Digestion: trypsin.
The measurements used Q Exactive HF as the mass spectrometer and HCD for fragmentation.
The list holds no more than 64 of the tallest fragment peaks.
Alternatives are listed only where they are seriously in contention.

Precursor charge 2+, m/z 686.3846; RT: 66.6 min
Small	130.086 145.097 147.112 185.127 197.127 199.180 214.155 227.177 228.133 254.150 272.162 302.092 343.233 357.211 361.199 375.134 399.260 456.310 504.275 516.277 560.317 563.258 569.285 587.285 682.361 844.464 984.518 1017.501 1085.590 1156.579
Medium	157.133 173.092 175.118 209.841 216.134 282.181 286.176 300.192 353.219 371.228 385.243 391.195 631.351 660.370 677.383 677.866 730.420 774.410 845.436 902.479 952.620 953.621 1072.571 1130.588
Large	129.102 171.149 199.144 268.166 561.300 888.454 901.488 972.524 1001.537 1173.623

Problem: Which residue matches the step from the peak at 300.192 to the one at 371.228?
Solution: The spacing of 71.036 matches alanine (A), whose residue mass is 71.037.

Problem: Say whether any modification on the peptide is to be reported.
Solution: Modifications to report: none.

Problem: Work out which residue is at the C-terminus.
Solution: Arginine (R)

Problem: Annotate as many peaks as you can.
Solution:
  175.118 y1 +R
  391.195 y3 +SE
  504.275 y4 +L
  561.300 y5 +G
  660.370 y6 +V
  774.410 y7 +N
  888.454 y8 +N
  1001.537 y9 +L
  1072.571 y10 +A
  1173.623 y11 +T
  199.144 b2 +VV
  300.192 b3 +T
  371.228 b4 +A
  984.518 y9-NH3
  1156.579 y11-NH3
  282.181 b3-H2O
  353.219 b4-H2O
  171.149 a2
  343.233 a4
  677.383 prec-H2O++
  677.866 prec-NH3++
  157.133 internal AL-CO
  185.127 internal AL
  228.133 internal LN
  254.150 internal VTA-H2O
  272.162 internal VTA
  357.211 internal VGLS
  385.243 internal VTAL

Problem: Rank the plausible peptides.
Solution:
1) VVTALNNVGLSER, confident
Likely interfering peptide: ATLIAGNVATAAAAR (2+, m/z 685.89): b2 173.092, b3 286.176, b4 399.260, y6 560.317, y7 631.351, y8 730.420, y9 844.464, y10 901.488, y11 972.524